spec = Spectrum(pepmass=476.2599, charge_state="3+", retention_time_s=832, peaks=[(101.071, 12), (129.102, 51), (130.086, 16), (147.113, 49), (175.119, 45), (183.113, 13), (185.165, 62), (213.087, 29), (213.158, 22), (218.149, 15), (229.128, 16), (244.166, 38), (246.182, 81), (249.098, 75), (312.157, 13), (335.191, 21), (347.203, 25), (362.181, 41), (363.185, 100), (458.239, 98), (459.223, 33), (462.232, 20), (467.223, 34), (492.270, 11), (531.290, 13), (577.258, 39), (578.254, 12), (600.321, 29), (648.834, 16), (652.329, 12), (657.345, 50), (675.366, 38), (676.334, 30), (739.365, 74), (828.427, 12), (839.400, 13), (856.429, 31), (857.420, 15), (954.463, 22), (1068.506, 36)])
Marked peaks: 147.11 -> y1 +K, 246.18 -> y2 +V, 600.32 -> y10(2+), 657.35 -> y11(2+) +N, 856.43 -> b7, 129.10 -> y1-H2O, 130.09 -> y1-NH3, 648.83 -> y11-NH3(2+), 467.22 -> b4-NH3, 839.40 -> b7-NH3, 312.16 -> internal-PDV, 101.07 -> immonium Q
What it could be:
  LNQQRESIPDVK	90%
PTMs: none
Elemental formula: C60H103N19O21
Share of listed intensity explained: 29%
Bond coverage: 5 of 11
Protein match: Peptidase M16 domain protein (Amuc_0576, B2UPD6)
Position in protein: 871-882
Species: Akkermansia muciniphila
Observed mass: 1425.758 Da

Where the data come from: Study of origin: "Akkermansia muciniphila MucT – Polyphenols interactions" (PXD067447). Taxonomy: Akkermansia muciniphila ATCC BAA-835. The study examines how the gut bacterium Akkermansia muciniphila MucT adapts at the proteome level to dietary proanthocyanidins, with attention to iron acquisition and xenosiderophore uptake. Cultures were grown in basal medium with cranberry PACs, grape skin PACs, urolithin A or a vehicle control, in triplicate, and harvested after 12 and 21 hours. Sample details: strain: MucT (ATCC BAA-835); material: cells; medium: basal medium; treatment: vehicle control; time: 12 h. Protease: trypsin. The instrument was Orbitrap Exploris 480, and the fragmentation method was HCD.